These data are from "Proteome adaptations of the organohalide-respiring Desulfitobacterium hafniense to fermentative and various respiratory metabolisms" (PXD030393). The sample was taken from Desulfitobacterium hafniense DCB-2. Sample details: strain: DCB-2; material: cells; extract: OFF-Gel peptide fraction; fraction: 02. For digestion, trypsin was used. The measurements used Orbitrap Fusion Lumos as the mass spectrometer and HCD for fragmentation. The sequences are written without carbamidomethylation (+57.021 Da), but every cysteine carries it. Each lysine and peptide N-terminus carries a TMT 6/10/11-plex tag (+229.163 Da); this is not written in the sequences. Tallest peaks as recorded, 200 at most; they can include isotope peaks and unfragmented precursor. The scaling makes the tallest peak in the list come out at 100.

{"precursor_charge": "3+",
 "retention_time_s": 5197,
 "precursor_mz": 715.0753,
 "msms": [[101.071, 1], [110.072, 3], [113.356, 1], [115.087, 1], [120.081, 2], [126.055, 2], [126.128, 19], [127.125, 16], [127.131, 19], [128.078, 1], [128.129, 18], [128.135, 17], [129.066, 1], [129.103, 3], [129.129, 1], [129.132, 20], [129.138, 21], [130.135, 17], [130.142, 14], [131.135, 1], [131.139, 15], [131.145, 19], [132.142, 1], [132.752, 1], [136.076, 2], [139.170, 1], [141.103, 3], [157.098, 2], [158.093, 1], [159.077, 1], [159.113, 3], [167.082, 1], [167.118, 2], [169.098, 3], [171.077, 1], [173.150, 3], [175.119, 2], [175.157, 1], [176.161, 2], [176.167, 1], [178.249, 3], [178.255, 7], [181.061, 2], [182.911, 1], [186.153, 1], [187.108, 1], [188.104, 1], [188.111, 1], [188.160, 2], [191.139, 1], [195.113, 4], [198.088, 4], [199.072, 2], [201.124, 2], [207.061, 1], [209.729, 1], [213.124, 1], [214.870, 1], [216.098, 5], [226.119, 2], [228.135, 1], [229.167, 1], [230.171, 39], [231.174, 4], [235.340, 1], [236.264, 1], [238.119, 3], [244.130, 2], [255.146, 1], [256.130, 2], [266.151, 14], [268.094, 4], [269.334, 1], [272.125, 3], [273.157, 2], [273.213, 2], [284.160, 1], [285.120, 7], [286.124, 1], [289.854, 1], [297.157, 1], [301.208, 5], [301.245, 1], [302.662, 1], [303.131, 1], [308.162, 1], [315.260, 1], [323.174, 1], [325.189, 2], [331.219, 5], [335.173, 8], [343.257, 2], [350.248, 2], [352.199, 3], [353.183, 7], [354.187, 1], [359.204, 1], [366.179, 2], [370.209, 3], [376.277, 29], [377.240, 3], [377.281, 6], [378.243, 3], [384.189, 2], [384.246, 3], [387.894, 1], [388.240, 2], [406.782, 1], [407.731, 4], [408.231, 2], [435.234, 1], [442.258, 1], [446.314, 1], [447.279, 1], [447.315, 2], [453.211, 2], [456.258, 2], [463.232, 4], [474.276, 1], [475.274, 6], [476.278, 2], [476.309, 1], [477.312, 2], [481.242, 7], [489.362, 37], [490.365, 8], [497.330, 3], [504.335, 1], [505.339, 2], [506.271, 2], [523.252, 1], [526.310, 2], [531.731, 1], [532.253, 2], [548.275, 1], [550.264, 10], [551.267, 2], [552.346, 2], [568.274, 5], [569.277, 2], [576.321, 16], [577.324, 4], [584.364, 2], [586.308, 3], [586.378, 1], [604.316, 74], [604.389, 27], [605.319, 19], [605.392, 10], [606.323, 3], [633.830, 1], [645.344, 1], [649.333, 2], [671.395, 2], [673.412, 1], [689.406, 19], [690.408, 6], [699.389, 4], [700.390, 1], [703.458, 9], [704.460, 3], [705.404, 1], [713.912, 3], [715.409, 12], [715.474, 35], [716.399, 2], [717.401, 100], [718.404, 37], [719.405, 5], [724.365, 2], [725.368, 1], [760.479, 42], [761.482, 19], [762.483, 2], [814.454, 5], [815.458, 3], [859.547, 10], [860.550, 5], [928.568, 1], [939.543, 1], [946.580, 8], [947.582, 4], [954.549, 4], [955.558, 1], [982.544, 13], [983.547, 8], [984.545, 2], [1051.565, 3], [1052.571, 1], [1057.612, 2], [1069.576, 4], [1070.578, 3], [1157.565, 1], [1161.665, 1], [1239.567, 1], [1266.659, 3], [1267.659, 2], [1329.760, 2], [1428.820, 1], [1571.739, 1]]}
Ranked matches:
#1 TGSELPPASQSVGVDLK, 99%
Chemical formula: C88[13C]8H161N21[15N]2O31
Mass error: +4.8 ppm
Explained intensity: 80%
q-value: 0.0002
Source protein: S-layer domain protein (Dhaf_0491, B8FU09)
Observed mass: 2142.204 Da
Residues the ladder does not order: P7-A8
Fragment ions:
376.277 y1
489.362 y2
604.389 y3
703.458 y4
760.479 y5
859.547 y6
946.580 y7
1161.665 y9
1329.760 y11
331.219 b1
388.240 b2
475.274 b3
604.316 b4
717.401 b5
814.454 b6
982.544 b8
1069.576 b9
586.378 y3-H2O
928.568 y7-H2O
1057.612 y8-NH3
705.404 y12-NH3^2
586.308 b4-H2O
699.389 b5-H2O
1051.565 b9-H2O
1266.659 b11-H2O
447.279 a3
576.321 a4
689.406 a5
954.549 a8
129.103 internal VG-CO
141.103 internal PA-CO
157.098 internal VG
159.077 internal AS
159.113 internal SV-CO
167.118 internal PP-CO
169.098 internal PA
187.108 internal SV
188.104 internal SQ-CO
195.113 internal PP
198.088 internal SQ-H2O
216.098 internal SQ
226.119 internal SVG-H2O
238.119 internal PAS-H2O
244.130 internal SVG
256.130 internal PAS
266.151 internal PPA
272.125 internal GVD
285.120 internal SQS-H2O
303.131 internal SQS
353.183 internal PPAS
384.189 internal PASQ
481.242 internal PPASQ
568.274 internal PPASQS
101.071 immonium Q
230.171 cleaved tag
126.128 reporter ion
127.125 reporter ion
127.131 reporter ion
128.129 reporter ion
128.135 reporter ion
129.129 reporter ion
129.132 reporter ion
129.138 reporter ion
130.135 reporter ion
130.142 reporter ion
131.135 reporter ion
131.139 reporter ion
131.145 reporter ion
132.142 reporter ion isotope
231.174 cleaved tag isotope
286.124 internal SQS-H2O isotope
354.187 internal PPAS isotope
377.281 y1 isotope
476.278 b3 isotope
490.365 y2 isotope
569.277 internal PPASQS isotope
577.324 a4 isotope
605.319 b4 isotope
605.392 y3 isotope
606.323 b4 2nd isotope
690.408 a5 isotope
700.390 b5-H2O isotope
704.460 y4 isotope
718.404 b5 isotope
719.405 b5 2nd isotope
761.482 y5 isotope
762.483 y5 2nd isotope
815.458 b6 isotope
860.550 y6 isotope
947.582 y7 isotope
955.558 a8 isotope
983.547 b8 isotope
984.545 b8 2nd isotope
1052.571 b9-H2O isotope
1070.578 b9 isotope
1267.659 b11-H2O isotope